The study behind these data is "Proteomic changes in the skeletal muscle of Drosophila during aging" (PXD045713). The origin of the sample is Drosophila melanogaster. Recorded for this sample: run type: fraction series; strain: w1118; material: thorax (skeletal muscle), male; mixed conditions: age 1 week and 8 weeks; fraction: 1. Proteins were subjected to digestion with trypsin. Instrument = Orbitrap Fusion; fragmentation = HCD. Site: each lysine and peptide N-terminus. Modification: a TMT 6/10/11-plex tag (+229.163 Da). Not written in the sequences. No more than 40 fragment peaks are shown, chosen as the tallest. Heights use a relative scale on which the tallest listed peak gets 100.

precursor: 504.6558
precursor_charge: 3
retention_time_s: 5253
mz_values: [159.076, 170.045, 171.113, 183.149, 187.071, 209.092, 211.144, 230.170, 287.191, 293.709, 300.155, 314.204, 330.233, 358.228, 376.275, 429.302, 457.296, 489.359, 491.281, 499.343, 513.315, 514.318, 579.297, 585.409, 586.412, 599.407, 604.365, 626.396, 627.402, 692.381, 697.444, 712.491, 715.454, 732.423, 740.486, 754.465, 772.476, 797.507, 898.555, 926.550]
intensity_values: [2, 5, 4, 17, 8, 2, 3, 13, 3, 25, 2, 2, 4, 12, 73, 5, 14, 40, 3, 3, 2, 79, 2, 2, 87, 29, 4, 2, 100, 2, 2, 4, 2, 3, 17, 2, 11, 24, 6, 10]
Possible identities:
#1 GAVGLLGEPIK (confidence 99%)
Mass error: -2.2 ppm
Observed mass: 1510.946 Da
Order taken from the database: none
Peak identities: 627.402 = b5, 586.412 = y3, 514.318 = b4, 376.275 = y1, 489.359 = y2, 599.407 = a5, 293.709 = y3++, 797.507 = b7, 183.149 = int. PI-CO, 740.486 = b6, 457.296 = b3, 230.170 = intact tag, 358.228 = b2, 772.476 = y5, 926.550 = b8, 187.071 = int. GE, 898.555 = a8, 429.302 = a3, 330.233 = a2, 171.113 = int. AV, 712.491 = a6, 211.144 = int. PI, 287.191 = b1, 697.444 = y4-H2O, 754.465 = y5-H2O, 715.454 = y4, 300.155 = int. LGE, 159.076 = int. GE-CO